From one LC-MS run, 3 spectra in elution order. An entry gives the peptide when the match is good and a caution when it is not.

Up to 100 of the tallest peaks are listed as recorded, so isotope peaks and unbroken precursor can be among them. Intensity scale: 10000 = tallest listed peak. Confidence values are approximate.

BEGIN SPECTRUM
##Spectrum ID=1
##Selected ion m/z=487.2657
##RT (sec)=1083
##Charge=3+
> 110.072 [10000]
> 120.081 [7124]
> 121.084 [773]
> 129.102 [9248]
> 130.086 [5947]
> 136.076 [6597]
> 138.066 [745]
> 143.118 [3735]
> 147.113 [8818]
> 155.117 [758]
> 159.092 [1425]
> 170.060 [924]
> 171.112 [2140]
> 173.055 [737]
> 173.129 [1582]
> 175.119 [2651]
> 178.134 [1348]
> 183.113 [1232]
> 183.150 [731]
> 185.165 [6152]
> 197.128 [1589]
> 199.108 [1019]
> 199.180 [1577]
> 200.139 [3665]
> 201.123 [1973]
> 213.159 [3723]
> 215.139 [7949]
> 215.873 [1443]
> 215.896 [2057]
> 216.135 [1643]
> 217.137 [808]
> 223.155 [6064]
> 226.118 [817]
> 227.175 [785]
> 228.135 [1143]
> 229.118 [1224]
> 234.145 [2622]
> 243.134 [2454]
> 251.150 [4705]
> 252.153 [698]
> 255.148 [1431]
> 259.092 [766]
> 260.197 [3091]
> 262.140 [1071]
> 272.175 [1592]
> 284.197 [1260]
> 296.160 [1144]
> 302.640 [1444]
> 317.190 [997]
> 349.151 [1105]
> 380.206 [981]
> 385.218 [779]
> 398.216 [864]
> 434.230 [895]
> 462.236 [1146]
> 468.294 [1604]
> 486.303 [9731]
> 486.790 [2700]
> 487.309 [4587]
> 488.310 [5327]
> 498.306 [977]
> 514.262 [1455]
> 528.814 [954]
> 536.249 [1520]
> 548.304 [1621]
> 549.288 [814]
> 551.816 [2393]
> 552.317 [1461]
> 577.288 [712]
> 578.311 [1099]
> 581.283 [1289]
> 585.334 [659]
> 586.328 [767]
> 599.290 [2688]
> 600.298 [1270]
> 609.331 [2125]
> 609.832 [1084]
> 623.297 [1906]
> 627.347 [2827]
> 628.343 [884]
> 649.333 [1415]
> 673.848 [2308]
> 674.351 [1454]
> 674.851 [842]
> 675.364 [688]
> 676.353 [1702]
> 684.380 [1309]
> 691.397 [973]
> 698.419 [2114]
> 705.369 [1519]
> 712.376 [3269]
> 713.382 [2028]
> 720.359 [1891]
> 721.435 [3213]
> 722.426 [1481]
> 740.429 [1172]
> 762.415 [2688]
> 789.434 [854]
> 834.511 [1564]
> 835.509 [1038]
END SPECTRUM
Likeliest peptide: LEDLRIPPT(fo)YSK, probability 80%; else LEDLRIPPTYS(fo)K, probability 5%
Too few site-determining ions to place the modification firmly.
Matched peaks, taking the likeliest candidate: y1 at 147.11 | y2 at 234.15 | y3++ at 199.11 | y5 at 623.30 | y6 at 720.36 | y9++ at 551.82 | y10++ at 609.33 | y11++ at 673.85 | b2 at 243.13 | b5 at 627.35 | b6 at 740.43 | y1-H2O at 129.10 | y1-NH3 at 130.09 | y2-H2O at 216.14 | b6-H2O at 722.43 | a2 at 215.14 | internal DLR at 385.22 | internal DLRI at 498.31 | internal EDLR at 514.26 | imm(Y) at 136.08 | y9++ isotope at 552.32 | y10++ isotope at 609.83 | y11++ isotope at 674.35 | y11++ 2nd isotope at 674.85

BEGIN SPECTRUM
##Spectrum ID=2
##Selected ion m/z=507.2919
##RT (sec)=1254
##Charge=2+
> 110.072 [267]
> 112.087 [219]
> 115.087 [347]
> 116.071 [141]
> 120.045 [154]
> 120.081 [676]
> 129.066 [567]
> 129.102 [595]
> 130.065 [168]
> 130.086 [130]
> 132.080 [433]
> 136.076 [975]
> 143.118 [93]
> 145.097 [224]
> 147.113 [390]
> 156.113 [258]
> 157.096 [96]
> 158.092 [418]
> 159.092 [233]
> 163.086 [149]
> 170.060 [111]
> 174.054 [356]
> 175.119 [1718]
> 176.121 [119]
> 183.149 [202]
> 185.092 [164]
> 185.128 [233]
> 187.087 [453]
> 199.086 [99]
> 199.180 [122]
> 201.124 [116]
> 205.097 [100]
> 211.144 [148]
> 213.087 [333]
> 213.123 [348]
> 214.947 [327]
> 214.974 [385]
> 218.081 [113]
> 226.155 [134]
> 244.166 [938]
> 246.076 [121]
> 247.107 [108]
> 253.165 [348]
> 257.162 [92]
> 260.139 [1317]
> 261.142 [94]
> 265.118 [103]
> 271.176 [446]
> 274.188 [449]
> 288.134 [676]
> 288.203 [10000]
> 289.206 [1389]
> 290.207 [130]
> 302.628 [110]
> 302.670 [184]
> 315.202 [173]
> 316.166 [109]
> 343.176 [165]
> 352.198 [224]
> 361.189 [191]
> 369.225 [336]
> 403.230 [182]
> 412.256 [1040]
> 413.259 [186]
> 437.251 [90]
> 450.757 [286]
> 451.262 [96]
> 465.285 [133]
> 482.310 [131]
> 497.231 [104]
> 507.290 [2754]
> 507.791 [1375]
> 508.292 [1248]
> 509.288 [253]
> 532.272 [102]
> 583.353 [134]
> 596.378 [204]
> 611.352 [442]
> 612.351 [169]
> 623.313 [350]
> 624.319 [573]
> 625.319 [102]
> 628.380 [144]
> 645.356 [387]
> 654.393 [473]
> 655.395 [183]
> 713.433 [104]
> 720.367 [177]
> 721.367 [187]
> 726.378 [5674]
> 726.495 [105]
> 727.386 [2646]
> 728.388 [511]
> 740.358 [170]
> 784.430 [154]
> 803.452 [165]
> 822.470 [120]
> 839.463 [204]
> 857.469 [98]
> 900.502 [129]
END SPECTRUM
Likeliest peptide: (fo)-ALRLEDLR, probability 85%
Theoretical neutral mass: 1012.5665 Da | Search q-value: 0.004 | Order not fixed by the main ion series: A1-L2
Matched peaks: y1 at 175.12 | y2 at 288.20 | y3 at 403.23 | y4 at 532.27 | y5 at 645.36 | b2 at 213.12 | b3 at 369.23 | b4 at 482.31 | b5 at 611.35 | b6 at 726.38 | b7 at 839.46 | y1-NH3 at 158.09 | y2-NH3 at 271.18 | y6-NH3 at 784.43 | b3-NH3 at 352.20 | b4-NH3 at 465.29 | a2 at 185.13 | a5 at 583.35 | precursor++ at 507.29 | imm(R-NH3) at 112.09 | y1 isotope at 176.12 | y2 isotope at 289.21 | y2 2nd isotope at 290.21 | precursor++ isotope at 507.79 | precursor++ 2nd isotope at 508.29 | b5 isotope at 612.35 | b6 isotope at 727.39 | b6 2nd isotope at 728.39

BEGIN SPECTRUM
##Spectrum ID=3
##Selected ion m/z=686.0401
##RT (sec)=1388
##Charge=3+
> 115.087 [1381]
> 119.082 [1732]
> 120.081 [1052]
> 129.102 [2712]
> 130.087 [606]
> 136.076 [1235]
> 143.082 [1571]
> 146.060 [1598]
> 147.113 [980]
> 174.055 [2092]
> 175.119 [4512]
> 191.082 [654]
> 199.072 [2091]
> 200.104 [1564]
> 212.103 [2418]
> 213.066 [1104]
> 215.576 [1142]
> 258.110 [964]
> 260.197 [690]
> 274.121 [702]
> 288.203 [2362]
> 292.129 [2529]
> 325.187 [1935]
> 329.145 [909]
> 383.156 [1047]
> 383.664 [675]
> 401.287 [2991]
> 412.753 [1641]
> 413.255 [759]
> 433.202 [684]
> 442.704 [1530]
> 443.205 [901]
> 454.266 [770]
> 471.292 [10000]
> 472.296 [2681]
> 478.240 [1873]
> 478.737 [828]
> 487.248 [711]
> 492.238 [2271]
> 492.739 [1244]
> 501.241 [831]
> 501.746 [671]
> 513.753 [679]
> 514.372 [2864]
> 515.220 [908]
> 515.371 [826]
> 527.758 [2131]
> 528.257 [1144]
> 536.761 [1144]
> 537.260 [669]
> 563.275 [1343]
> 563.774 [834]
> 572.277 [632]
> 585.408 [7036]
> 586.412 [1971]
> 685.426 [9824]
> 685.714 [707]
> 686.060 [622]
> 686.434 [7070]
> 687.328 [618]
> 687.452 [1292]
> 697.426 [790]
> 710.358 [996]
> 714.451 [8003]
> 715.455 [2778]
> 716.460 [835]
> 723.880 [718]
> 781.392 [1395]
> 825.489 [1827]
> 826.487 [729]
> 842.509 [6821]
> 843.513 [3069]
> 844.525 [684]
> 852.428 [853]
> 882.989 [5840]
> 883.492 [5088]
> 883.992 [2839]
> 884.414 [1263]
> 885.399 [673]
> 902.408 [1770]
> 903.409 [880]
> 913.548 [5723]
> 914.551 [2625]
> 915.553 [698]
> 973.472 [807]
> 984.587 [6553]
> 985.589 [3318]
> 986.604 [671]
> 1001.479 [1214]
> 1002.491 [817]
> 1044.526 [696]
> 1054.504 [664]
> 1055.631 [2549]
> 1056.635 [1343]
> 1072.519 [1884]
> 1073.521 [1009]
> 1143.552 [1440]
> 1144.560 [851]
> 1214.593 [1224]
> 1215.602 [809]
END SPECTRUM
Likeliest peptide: TW(kyn)GGRPENVAAAQEALLLR, probability 90%
Theoretical neutral mass: 2055.0861 Da | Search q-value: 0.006 | Taxon: Brachypodium distachyon | Order not fixed by the main ion series: T1-W2, G3-N8
Matched peaks: y1 at 175.12 | y2 at 288.20 | y3 at 401.29 | y4 at 514.37 | y5 at 585.41 | y6 at 714.45 | y7 at 842.51 | y8 at 913.55 | y9 at 984.59 | y17++ at 882.99 | b2 at 292.13 | b8 at 902.41 | b9 at 1001.48 | b9++ at 501.24 | b10 at 1072.52 | b10++ at 536.76 | b11 at 1143.55 | b11++ at 572.28 | b12 at 1214.59 | y6-NH3 at 697.43 | y7-NH3 at 825.49 | y7-H2O++ at 412.75 | b2-H2O at 274.12 | b8-H2O++ at 442.70 | b9-H2O++ at 492.24 | b10-H2O at 1054.50 | b10-H2O++ at 527.76 | b11-H2O++ at 563.28 | a10 at 1044.53 | internal AA-CO at 115.09 | internal AA at 143.08 | internal AQ at 200.10 | internal QE at 258.11 | internal AQE at 329.15 | y7-H2O++ isotope at 413.26 | b8-H2O++ isotope at 443.21 | b9-H2O++ isotope at 492.74 | b9++ isotope at 501.75 | y4 isotope at 515.37 | b10-H2O++ isotope at 528.26 | b10++ isotope at 537.26 | b11-H2O++ isotope at 563.77 | y5 isotope at 586.41 | y6 isotope at 715.46 | y6 2nd isotope at 716.46 | y7-NH3 isotope at 826.49 | y7 isotope at 843.51 | y17++ isotope at 883.49 | y17++ 2nd isotope at 883.99 | b8 isotope at 903.41 | y8 isotope at 914.55 | y8 2nd isotope at 915.55 | y9 isotope at 985.59 | b9 isotope at 1002.49 | b10 isotope at 1073.52 | b11 isotope at 1144.56 | b12 isotope at 1215.60

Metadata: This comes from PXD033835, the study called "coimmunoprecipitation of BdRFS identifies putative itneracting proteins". The sample under study is from Brachypodium distachyon. The study looks for proteins that interact with the Brachypodium distachyon Regulator of Stress and Flowering protein (BdRFS) in healthy leaf tissue. An N-terminally His-SUMO-tagged BdRFS, truncated by its first 45 residues to make it soluble, was used as bait for co-immunoprecipitation, and the eluted proteins were identified by LC-MS/MS. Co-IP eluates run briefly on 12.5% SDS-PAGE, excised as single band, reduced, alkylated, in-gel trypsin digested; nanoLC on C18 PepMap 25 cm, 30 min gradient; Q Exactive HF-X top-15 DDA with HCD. Recorded for this sample: material: leaf; health: healthy; extract: co-immunoprecipitation eluate, in-gel trypsin digest. The enzyme used for digestion was trypsin. Note that fragmentation was by HCD.